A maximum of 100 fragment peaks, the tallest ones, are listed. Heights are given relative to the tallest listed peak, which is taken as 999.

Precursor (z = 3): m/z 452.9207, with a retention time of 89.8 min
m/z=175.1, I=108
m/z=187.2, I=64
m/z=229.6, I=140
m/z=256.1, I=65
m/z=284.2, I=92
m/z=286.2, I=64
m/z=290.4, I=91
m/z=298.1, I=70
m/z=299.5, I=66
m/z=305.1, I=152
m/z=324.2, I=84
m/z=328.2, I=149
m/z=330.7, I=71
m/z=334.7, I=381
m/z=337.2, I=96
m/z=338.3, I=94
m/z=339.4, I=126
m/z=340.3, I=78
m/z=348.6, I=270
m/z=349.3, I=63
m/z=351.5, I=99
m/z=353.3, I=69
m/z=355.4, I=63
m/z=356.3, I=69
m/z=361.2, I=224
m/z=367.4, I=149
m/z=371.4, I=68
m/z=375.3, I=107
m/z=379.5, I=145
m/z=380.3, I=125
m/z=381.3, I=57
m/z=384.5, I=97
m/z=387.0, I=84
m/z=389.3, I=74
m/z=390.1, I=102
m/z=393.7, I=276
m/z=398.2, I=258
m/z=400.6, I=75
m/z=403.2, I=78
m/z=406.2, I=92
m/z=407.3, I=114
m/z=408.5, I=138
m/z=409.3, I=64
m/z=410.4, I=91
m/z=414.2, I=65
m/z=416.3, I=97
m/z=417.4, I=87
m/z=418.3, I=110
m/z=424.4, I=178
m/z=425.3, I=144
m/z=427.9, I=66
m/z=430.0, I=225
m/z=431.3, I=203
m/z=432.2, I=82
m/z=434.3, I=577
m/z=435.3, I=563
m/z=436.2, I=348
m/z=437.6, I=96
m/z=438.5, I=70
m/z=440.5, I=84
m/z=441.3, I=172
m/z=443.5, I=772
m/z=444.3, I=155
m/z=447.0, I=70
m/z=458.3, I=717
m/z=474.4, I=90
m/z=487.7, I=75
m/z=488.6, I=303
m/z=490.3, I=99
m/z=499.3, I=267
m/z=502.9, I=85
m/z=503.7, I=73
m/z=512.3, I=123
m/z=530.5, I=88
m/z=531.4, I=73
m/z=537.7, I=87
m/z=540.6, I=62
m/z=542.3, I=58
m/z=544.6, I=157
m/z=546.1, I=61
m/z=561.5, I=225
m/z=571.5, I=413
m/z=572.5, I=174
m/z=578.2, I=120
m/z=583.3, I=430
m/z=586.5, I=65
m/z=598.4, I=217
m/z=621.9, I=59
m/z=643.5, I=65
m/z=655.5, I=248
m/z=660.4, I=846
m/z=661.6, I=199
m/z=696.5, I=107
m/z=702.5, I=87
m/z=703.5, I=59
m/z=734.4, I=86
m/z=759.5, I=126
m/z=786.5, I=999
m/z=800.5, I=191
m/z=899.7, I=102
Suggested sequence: KGDVVVGMLPWR, 0.99
Monoisotopic mass: 1355.7384 Da; Mass error: +1.4 ppm; Intensity explained: 23%; Bonds covered: 7 of 11; Taxon: Staphylococcus aureus
Ions assigned: y(1) (175.1) | y(3) (458.3) | y(4) (571.5) | y(4)^2+ (286.2) | y(5) (702.5) | y(6) (759.5) | y(7)^2+ (430.0) | y(10)^2+ (586.5) | b(6) (598.4) | b(7) (655.5) | b(7)^2+ (328.2) | b(8) (786.5) | b(3)-NH3 (284.2) | y(3)-NH3 or b(9)-H2O^2+ (441.3) | y(4) M+1 (572.5)

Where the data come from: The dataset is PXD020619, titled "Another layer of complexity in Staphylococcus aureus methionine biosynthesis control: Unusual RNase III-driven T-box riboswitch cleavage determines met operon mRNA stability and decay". Sample source (organism): Staphylococcus aureus subsp. aureus str. Newman. Digestion of the proteins employed trypsin. Tandem mass spectra were obtained by CID. MS2 resolution: low (0.5 m/z tolerance).